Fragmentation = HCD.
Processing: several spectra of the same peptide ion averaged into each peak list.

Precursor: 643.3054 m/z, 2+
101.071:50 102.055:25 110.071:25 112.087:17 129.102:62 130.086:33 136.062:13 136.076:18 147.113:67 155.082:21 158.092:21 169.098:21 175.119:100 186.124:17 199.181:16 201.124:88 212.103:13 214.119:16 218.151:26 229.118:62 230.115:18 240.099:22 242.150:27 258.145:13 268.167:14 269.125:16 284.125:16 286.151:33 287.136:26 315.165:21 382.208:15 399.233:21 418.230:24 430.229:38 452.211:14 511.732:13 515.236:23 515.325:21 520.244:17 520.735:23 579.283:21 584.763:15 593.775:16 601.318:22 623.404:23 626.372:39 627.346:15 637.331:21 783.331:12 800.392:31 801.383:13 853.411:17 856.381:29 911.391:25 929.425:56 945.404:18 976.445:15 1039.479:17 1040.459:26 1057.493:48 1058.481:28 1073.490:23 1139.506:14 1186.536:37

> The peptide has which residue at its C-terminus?
K, lysine.

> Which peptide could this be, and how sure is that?
VEQEYGKPGEK with a sodium ion in place of a proton (+21.982 Da) (unlocalised)
Posterior probability: 99%
Other contenders: none found

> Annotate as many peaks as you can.
y1+ 147.113 | y4+ 452.211 | y6+ 637.331 | y7+ 800.392 | y8+ 929.425 | y9+ 1057.493 | y10+ 1186.536 | y10++ 593.775 | b2+ 229.118 | b10+ 1139.506 | y1-H2O+ 129.102 | y1-NH3+ 130.086 | y9-H2O+ 1039.479 | y9-NH3+ 1040.459 | y9-H2O++ 520.244 | y9-NH3++ 520.735 | y10-H2O++ 584.763 | a2+ 201.124 | Q immonium 101.071 | E immonium 102.055 | Y immonium 136.076 | y7+ isotope 801.383 | y9+ isotope 1058.481